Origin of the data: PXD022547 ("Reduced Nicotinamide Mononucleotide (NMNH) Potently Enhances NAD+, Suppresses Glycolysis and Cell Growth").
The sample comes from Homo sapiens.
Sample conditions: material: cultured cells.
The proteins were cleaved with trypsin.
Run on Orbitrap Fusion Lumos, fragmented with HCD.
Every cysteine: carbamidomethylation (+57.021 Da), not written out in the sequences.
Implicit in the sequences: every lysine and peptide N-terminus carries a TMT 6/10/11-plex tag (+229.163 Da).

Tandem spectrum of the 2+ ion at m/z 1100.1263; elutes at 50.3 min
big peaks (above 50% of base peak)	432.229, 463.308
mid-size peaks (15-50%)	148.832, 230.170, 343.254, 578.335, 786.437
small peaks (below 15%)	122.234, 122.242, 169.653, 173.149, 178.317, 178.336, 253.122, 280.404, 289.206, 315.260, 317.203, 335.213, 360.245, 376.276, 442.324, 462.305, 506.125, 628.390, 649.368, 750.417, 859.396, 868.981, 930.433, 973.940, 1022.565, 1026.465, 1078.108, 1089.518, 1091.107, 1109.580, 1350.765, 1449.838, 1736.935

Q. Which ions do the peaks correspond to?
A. 376.276 [y1+], 463.308 [y2+], 578.335 [y3+], 649.368 [y4+], 750.417 [y5+], 786.437 [y10++], 343.254 [b1+], 442.324 [b2+], 628.390 [b4+], 1350.765 [b8+], 1449.838 [b9+], 1736.935 [b12+], 868.981 [b12++], 315.260 [a1+], 1091.107 [precursor-H2O++], 230.170 [whole tag]

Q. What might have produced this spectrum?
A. IVADKDYSVTAN(deam)SK (0.99)